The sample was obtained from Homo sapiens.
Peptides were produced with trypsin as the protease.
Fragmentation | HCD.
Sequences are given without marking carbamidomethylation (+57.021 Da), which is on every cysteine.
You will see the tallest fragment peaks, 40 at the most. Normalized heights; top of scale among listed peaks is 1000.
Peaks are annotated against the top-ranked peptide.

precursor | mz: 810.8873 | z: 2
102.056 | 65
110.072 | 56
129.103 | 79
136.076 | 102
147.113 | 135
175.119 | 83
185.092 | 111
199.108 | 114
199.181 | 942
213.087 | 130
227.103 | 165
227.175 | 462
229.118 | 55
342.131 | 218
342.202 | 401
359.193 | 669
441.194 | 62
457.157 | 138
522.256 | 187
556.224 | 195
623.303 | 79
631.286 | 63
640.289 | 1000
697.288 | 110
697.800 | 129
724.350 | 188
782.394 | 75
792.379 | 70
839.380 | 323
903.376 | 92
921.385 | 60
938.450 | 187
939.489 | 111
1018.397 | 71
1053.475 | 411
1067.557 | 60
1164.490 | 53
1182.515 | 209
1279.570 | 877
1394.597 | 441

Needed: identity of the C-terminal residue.
K, lysine.

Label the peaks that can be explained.
147.113 [y1], 359.193 [y3], 522.256 [y4], 623.303 [y5], 724.350 [y6], 839.380 [y7], 938.450 [y8], 1053.475 [y9], 1182.515 [y10], 1279.570 [y11], 640.289 [y11^2+], 1394.597 [y12], 697.800 [y12^2+], 227.175 [b2], 342.202 [b3], 782.394 [b7], 129.103 [y1-H2O], 631.286 [y11-H2O^2+], 199.181 [a2], 185.092 [int DP-CO], 199.108 [int PE-CO], 213.087 [int DP], 227.103 [int PE], 229.118 [int LD], 342.131 [int DPE], 457.157 [int DPED], 556.224 [int PEDVD], 102.056 [E immonium], 136.076 [Y immonium]

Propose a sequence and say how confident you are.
{"LLDPEDVDTTYPDK": "99%"}

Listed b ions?
b2, b3 and b7.

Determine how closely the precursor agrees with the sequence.
Theoretical m/z = 810.8856, thus error = +2.1 ppm.

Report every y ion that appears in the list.
y1, y3, y4, y5, y6, y7, y8, y9, y10, y11 and y12.